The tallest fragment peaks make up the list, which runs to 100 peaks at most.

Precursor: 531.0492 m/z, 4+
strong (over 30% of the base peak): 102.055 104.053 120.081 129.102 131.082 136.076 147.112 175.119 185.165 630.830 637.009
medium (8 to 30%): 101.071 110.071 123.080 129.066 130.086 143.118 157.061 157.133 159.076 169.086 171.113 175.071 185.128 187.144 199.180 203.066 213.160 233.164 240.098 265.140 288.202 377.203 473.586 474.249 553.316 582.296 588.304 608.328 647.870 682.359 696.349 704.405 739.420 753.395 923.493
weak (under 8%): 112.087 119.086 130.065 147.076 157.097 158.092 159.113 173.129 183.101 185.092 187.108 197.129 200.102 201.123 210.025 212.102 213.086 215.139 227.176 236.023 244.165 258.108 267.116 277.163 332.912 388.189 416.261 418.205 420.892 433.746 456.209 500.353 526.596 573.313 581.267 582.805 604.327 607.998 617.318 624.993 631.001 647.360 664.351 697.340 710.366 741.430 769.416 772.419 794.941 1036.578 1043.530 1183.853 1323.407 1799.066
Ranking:
* LVSSEQALKELGLAEHQLR: 0.99
Precursor mass error: +4.1 ppm
Explained intensity: 34%
Bonds covered: 13 of 18
Neutral mass: 2120.168 Da
Labelled peaks:
185.17	a2+
175.12	y1+
637.01	y17+++
102.06	immonium E
213.16	b2+
110.07	immonium H
753.40	y6+
553.32	y4+
101.07	immonium Q
682.36	y5+
923.49	y8+
739.42	y13++
608.33	y16+++ iso1
377.20	y6++
288.20	y2+
277.16	y4++
697.34	b7-H2O+
158.09	y1-NH3+
608.00	y16+++
433.75	y7++
794.94	y14-NH3++
647.36	y11++
416.26	y3+
1036.58	y9+
112.09	immonium R-NH3
664.35	y5-H2O+

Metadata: The biological material was derived from Homo sapiens. The sample: strain: primary erythroid progenitor (CFU-E) cells; material: whole cell lysate; clinical group: healthy donor; treatment: unstimulated, growth factor deprived; method: label-free LC-MS/MS, Q Exactive. Digestion of the proteins employed trypsin. The technique used to fragment the peptides was HCD.